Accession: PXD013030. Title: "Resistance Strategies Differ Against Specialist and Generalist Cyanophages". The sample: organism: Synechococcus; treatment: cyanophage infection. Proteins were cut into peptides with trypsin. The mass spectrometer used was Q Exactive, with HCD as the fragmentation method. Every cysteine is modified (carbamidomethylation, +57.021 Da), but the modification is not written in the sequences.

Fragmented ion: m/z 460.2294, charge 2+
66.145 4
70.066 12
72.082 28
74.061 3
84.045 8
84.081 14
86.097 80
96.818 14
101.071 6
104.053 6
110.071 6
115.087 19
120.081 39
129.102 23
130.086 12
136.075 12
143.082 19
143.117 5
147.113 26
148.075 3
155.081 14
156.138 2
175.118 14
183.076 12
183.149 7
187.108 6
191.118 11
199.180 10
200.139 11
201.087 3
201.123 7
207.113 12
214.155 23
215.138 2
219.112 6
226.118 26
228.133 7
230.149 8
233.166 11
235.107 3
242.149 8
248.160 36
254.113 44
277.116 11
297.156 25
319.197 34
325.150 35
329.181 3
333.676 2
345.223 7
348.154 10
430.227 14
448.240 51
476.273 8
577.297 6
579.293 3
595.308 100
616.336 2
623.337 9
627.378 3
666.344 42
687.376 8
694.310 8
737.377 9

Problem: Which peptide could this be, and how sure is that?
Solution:
1. [Gln->pyro-Glu]-QAAAFEATK, probability 99%

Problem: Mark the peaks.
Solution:
- imm. T, 74.061
- a1, 84.045
- imm. K-NH3, 84.081
- imm. Q, 101.071
- int AA-CO, 115.087
- imm. F, 120.081
- y1-H2O, 129.102
- y1-NH3, 130.086
- int AA, 143.082
- y1, 147.113
- a2, 155.081
- b2, 183.076
- int AF-CO, 191.118
- int EA, 201.087
- int AF, 219.112
- a3, 226.118
- y2-H2O, 230.149
- y2, 248.160
- b3, 254.113
- int FE, 277.116
- a4, 297.156
- y3, 319.197
- b4, 325.150
- y6++, 333.676
- int AFE, 348.154
- y4-H2O, 430.227
- y4, 448.240
- y5-H2O, 577.297
- y5, 595.308
- y6, 666.344
- y7, 737.377

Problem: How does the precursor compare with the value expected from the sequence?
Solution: Referenced to the computed m/z of 460.2296, the error is -0.5 ppm.